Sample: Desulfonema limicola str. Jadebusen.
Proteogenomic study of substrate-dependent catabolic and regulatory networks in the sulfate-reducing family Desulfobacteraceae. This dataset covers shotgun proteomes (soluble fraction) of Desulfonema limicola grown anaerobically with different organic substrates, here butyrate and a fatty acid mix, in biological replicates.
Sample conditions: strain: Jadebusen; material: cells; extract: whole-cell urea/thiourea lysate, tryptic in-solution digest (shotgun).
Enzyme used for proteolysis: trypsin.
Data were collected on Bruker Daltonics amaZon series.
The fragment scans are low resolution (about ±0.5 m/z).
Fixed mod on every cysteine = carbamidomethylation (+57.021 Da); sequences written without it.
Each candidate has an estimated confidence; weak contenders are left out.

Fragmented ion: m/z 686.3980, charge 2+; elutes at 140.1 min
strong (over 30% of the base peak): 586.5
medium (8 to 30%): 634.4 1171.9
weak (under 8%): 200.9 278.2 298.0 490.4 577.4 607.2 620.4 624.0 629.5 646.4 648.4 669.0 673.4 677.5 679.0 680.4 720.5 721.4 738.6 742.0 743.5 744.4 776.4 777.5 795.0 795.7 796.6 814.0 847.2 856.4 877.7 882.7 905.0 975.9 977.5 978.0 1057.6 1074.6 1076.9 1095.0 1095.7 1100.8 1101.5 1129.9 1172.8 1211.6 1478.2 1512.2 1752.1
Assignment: TVPVVELGSIVMK
Probability correct: 0.99
Close rivals: nothing close
PTMs: none | Calculated monoisotopic mass: 1370.7843 Da | Precursor mass error: -2.1 ppm | Share of listed intensity explained: 68% | Bond coverage: 6 of 12 | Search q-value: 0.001 | Precursor neutral mass: 1370.781 Da | Order not fixed by the main ion series: T1-V2, P3-V4, V5-L7, I10-V11, M12-K13
Peak assignments:
* 278.2 = y2
* 490.4 = y4
* 577.4 = y5
* 586.5 = y11(2+)
* 634.4 = y6
* 677.5 = prec-18(2+)
* 720.5 = b7-18
* 738.6 = b7
* 777.5 = b8-18
* 975.9 = y9
* 1076.9 = b11-18
* 1171.9 = y11
* 1172.8 = y11 isotope